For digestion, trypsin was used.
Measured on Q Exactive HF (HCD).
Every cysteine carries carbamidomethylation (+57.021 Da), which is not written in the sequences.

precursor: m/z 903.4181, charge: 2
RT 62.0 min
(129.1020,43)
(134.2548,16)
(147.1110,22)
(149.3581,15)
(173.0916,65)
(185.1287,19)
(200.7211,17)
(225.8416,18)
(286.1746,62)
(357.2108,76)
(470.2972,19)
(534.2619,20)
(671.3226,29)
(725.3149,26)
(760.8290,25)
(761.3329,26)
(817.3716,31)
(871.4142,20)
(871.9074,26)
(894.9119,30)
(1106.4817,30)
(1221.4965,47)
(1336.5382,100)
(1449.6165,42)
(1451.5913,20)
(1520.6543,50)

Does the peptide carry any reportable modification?
No reportable modification.

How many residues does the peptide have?
The peptide is 15 residues long.

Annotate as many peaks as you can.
{"y1": 147.11, "y4": 534.26, "y5": 671.32, "y8": 1106.48, "y9": 1221.50, "y10": 1336.54, "y11": 1449.62, "y11^2": 725.31, "y12": 1520.65, "y12^2": 760.83, "y13^2": 817.37, "b2": 173.09, "b3": 286.17, "b4": 357.21, "b5": 470.30, "y1-H2O": 129.10, "prec-NH3^2": 894.91, "internal-AI": 185.13, "y12^2 M+1": 761.33}

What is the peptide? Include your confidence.
TAIAIDDCQFHQCVK, almost certain

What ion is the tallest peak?
The peak at m/z 1336.5382 belongs to y10, i.e. the last 10 residues (DDCQFHQCVK), charge 1+.